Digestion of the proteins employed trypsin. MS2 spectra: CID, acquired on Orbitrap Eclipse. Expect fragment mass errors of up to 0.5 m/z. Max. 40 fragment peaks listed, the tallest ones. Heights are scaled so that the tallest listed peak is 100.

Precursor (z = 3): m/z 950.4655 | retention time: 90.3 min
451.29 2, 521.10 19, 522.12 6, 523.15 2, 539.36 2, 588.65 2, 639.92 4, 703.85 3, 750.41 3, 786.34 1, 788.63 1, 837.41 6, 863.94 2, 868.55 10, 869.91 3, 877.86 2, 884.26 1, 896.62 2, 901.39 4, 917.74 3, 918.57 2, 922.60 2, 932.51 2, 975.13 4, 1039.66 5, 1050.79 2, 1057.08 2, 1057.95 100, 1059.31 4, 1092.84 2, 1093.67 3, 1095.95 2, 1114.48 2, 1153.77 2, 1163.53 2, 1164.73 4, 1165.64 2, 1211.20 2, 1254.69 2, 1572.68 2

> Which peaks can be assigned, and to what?
451.29 is y1; 868.55 is y11^2; 975.13 is y13^2; 1039.66 is y14^2; 1211.20 is y17^2; 1254.69 is y18^2; 869.91 is y19^3; 901.39 is b8; 1114.48 is b10; 837.41 is b14^2; 877.86 is b15-18^2

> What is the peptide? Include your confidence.
  LEVSDDLENVC[Carbamidomethyl]NWVVDTC[Carbamidomethyl]LHK[TMTpro], 99%

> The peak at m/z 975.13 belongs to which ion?
m/z: 975.13 | Ion: y13^2 | Description: the last 13 residues (NVCNWVVDTCLHK), charge 2+

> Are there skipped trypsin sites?
The peptide contains none.

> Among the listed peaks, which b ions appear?
b8, b10 and b14.